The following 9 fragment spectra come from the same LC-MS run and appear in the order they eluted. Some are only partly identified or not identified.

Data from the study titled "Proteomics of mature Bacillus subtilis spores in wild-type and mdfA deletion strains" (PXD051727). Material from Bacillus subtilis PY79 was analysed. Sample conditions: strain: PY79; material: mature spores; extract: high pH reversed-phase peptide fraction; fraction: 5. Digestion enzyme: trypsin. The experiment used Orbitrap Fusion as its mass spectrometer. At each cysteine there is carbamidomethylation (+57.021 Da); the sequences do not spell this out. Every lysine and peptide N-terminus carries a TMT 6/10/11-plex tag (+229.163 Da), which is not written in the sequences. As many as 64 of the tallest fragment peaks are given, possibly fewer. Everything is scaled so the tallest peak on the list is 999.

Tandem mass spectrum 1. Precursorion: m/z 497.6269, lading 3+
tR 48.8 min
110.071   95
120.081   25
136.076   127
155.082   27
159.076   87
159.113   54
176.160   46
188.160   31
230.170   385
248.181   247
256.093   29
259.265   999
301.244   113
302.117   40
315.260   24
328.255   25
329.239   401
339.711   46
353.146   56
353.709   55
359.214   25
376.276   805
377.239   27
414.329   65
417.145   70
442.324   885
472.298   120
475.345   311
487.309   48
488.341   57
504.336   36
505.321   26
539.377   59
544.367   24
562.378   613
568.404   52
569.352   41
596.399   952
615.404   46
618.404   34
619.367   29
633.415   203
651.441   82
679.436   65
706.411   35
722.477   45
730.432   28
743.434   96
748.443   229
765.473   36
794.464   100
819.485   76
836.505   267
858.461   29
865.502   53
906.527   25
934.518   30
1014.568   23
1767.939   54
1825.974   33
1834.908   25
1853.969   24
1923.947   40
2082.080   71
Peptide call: VLPGM[+15.9949]N[+0.9840]ASVK - 99%
Intensity explained: 64%
Protein: Putative efflux system component YhbJ (yhbJ, O31593)
Position in protein: 209-218
Observed mass: 1489.859 Da
Annotation:
mz,ion
155.082,int(PG)
159.076,int(AS)
230.170,intact tag
301.244,a1
302.117,int(PGM[+15.9949])
329.239,b1
376.276,y1
414.329,a2
417.145,int(PGM[+15.9949]N[+0.9840])
442.324,b2
475.345,y2
539.377,b3
544.367,y3-H2O
562.378,y3
568.404,a4
596.399,b4
615.404,y4-H2O
633.415,y4
679.436,b5-CH4SO
730.432,y5-H2O
743.434,b5
748.443,y5
794.464,b6-CH4SO
858.461,b6
865.502,b7-CH4SO

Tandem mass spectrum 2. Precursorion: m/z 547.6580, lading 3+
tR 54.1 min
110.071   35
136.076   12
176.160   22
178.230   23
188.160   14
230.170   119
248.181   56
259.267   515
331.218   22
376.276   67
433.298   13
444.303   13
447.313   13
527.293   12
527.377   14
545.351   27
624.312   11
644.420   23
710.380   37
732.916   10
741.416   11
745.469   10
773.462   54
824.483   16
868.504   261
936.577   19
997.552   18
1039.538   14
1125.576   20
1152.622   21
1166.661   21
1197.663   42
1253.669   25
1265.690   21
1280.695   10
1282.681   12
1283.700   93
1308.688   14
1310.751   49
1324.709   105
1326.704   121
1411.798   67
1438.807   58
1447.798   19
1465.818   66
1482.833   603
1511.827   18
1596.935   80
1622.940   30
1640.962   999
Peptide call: no reliable match
Observed mass: 1639.952 Da

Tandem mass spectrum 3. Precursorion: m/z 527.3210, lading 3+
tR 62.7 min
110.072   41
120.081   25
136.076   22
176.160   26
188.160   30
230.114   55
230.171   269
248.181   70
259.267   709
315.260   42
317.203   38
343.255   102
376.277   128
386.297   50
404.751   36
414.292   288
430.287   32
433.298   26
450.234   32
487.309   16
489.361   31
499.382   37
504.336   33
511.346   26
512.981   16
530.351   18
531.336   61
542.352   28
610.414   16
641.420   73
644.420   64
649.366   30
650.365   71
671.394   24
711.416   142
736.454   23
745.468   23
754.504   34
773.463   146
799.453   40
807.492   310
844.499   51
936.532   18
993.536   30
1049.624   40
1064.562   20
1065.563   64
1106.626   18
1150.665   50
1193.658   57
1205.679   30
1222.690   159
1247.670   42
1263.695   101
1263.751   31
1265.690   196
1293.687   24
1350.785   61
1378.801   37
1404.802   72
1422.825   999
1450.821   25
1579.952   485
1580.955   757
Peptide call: not identified
Observed mass: 1578.941 Da

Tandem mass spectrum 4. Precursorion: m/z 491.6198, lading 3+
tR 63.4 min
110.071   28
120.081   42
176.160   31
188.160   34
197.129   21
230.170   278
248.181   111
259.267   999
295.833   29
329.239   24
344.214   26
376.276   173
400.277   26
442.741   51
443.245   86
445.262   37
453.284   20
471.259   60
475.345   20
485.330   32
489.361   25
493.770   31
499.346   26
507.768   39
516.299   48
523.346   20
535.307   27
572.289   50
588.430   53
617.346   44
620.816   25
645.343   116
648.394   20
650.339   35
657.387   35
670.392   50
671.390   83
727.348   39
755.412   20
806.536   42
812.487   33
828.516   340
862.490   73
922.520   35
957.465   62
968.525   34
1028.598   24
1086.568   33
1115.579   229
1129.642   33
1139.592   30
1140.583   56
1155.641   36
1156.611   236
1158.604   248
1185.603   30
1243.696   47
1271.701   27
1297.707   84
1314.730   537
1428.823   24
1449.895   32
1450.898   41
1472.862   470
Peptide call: NTAEIGLFK with a sodium ion in place of a proton (+21.982 Da); the site is not settled - 40% / anything else - 60%
Observed mass: 1471.838 Da
Annotation:
mz,ion
120.081,immonium F
230.170,intact tag
344.214,b1
376.276,y1
445.262,b2
516.299,b3
523.346,y2
806.536,y5
1028.598,y7
1129.642,y8
1472.862,prec

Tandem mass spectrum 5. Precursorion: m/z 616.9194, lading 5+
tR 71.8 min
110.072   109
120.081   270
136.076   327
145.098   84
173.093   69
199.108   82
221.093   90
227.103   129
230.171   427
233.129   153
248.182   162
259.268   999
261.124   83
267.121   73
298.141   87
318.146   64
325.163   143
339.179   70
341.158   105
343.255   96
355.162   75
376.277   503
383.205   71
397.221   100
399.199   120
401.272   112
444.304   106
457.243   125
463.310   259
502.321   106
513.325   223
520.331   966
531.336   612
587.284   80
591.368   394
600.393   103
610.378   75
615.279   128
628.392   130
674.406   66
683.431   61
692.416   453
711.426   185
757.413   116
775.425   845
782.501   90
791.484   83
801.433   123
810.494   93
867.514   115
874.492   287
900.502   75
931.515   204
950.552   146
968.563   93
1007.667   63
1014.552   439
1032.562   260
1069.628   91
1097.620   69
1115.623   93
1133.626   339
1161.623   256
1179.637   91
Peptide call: ITSPM[+15.9949]VGTFYASSSPEAGPYVTAGSK with an M+1 precursor - 99%
Intensity explained: 72%
Protein: Biotin carboxyl carrier protein of acetyl-CoA carboxylase (accB, P49786)
Position in protein: 84-109
Observed mass: 3079.561 Da (M+1 peak)
Annotation:
mz,ion
120.081,immonium F
136.076,immonium Y
145.098,int(TA-CO)
173.093,int(TA)
199.108,int(PE-CO)
227.103,int(PE)
230.171,intact tag
233.129,int(PY-CO)
261.124,int(PY)
298.141,int(PEA)
318.146,int(GPY)
343.255,b1
355.162,int(PEAG)
376.277,y1
444.304,b2
463.310,y2
502.321,y3-H2O
513.325,b3-H2O
520.331,y3
531.336,b3
591.368,y4
600.393,a4
610.378,b4-H2O
615.279,int(PEAGPY)
628.392,b4
674.406,y5-H2O
692.416,y5
711.426,b5-CH4SO
757.413,b5-H2O
775.425,b5
791.484,y6
810.494,b6-CH4SO
867.514,b7-CH4SO
874.492,b6
931.515,b7
968.563,b8-CH4SO
1014.552,b8-H2O
1032.562,b8
1161.623,b9-H2O
1179.637,b9

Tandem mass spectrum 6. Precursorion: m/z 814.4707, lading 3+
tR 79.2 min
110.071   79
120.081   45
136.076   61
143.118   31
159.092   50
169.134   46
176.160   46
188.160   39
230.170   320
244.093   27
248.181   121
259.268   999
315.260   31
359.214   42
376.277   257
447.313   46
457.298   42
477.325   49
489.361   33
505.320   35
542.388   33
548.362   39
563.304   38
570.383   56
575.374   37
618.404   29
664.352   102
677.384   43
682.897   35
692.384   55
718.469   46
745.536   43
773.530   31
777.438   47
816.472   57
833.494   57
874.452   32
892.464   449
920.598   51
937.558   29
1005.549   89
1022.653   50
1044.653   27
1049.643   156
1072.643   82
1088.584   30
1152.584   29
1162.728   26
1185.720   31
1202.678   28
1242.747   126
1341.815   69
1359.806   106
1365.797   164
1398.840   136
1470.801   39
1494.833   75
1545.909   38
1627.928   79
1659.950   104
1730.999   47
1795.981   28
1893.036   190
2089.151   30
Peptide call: KSVFEISDEIN[+0.9840]GLATK with an M+2 precursor - 90%
Intensity explained: 22%
Protein: Dihydrolipoyllysine-residue acetyltransferase component of pyruvate dehydrogenase complex (pdhC, P21883)
Position in protein: 327-342
Observed mass: 2440.390 Da (M+2 peak)
Annotation:
mz,ion
120.081,immonium F
230.170,intact tag
376.277,y1
477.325,y2
548.362,y3
682.897,b8++
718.469,y5
745.536,a3
773.530,b3
816.472,y6-NH3
833.494,y6
920.598,b4
1049.643,b5
1162.728,b6

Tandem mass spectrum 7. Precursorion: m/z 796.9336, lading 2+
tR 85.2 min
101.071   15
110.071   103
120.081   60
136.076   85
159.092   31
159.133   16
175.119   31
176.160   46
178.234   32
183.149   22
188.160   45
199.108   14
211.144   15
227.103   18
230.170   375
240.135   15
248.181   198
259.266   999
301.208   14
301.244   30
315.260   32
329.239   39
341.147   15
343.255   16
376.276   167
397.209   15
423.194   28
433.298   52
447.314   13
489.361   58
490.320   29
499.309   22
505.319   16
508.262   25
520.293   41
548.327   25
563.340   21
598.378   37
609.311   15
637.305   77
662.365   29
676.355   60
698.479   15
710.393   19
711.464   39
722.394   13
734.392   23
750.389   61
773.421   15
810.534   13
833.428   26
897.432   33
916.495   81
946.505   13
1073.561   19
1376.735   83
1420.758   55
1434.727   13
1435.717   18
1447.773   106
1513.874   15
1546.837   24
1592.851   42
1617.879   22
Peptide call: VMTDPIADMLTR with an M+1 precursor - 35% / anything else - 65%
Observed mass: 1591.853 Da (M+1 peak)
Annotation:
mz,ion
175.119,y1
230.170,intact tag
301.244,a1
329.239,b1
520.293,y4
676.355,b4
916.495,y8

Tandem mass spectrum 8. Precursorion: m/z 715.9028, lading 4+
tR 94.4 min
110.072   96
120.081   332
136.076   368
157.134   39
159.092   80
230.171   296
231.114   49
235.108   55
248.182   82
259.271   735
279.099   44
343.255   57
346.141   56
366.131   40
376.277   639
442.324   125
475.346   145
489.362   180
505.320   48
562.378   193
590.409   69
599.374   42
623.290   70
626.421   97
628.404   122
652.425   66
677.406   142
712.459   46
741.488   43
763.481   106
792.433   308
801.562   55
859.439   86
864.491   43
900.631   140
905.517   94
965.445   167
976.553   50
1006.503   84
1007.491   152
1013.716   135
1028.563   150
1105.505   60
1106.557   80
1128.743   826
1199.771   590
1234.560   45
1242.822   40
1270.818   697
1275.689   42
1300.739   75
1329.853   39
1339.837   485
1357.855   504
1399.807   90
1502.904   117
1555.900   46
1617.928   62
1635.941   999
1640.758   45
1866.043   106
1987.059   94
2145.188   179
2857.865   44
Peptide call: KLTVLDAASYDFTAIDDSVK with an M+1 precursor - 98%
Intensity explained: 67%
Protein: Fructosamine deglycase FrlB (frlB, O32157)
Position in protein: 271-290
Observed mass: 2859.582 Da (M+1 peak)
Annotation:
mz,ion
120.081,immonium F
136.076,immonium Y
230.171,intact tag
279.099,int(YD)
366.131,int(SYD)
376.277,y1
475.346,y2
562.378,y3
677.406,y4
792.433,y5
801.562,b3
900.631,b4
905.517,y6
976.553,y7
1013.716,b5
1128.743,b6
1199.771,b7
1242.822,a8
1270.818,b8
1329.853,a9
1339.837,b9-H2O
1357.855,b9
1502.904,b10-H2O
1617.928,b11-H2O
1635.941,b11
1866.043,b13-H2O

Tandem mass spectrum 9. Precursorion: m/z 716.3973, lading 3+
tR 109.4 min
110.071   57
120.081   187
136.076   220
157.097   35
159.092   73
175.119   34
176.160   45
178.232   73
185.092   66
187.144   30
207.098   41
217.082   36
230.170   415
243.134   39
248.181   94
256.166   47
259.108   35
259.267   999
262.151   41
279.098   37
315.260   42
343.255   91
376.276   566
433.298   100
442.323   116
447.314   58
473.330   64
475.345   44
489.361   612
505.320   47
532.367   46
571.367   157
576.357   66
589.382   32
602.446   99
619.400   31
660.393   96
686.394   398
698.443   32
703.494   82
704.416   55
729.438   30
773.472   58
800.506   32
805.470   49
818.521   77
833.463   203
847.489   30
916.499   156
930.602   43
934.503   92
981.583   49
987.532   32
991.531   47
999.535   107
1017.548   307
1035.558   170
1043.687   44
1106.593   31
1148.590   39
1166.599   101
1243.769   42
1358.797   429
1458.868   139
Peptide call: LVEN[+0.9840]FTTMYDTILK - 99%
Intensity explained: 56%
Protein: Large ribosomal subunit protein uL1 (rplA, Q06797)
Position in protein: 185-198
Observed mass: 2146.170 Da
Annotation:
mz,ion
120.081,immonium F
136.076,immonium Y
217.082,int(DT)
230.170,intact tag
279.098,int(YD)
315.260,a1
343.255,b1
376.276,y1
442.323,b2
489.361,y2
571.367,b3
602.446,y3
686.394,b4
703.494,y4
800.506,y5-H2O
805.470,a5
818.521,y5
833.463,b5
916.499,b6-H2O
934.503,b6
981.583,y6
1017.548,b7-H2O
1035.558,b7
1148.590,b8-H2O
1166.599,b8